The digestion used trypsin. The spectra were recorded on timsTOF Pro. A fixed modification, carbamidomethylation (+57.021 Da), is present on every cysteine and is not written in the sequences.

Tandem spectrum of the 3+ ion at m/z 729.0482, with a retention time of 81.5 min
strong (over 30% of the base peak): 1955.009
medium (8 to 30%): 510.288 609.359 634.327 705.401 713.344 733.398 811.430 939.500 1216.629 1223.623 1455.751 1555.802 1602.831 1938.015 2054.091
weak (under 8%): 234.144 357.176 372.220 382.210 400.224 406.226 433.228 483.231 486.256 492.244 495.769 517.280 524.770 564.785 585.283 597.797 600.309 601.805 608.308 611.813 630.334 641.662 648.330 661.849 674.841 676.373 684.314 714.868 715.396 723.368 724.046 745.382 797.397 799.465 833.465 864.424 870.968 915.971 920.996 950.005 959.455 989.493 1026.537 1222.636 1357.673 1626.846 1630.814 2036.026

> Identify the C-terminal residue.
K, lysine.

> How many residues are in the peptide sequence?
Number of residues: 20.

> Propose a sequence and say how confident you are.
MVGGTLAPHVPWQAMVYLSK 99%

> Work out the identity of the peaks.
y2 234.144
y4 510.288
y5 609.359
y7 811.430
y7++ 406.226
y8 939.500
y10 1222.636
y10++ 611.813
y13 1555.802
y14 1626.846
y16++ 920.996
y18 1955.009
y19 2054.091
b7 630.334
b9 864.424
b14++ 723.368
y18-NH3 1938.015
b13-NH3 1357.673
b14-NH3++ 714.868
int. PWQA 483.231
int. PWQAMV 713.344

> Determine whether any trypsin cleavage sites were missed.
No.

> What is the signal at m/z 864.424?
The annotation at m/z 864.424 is b9, which stands for the first 9 residues (MVGGTLAPH), charge 1+.

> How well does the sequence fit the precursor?
Theoretical m/z = 729.0481, thus error = +0.2 ppm.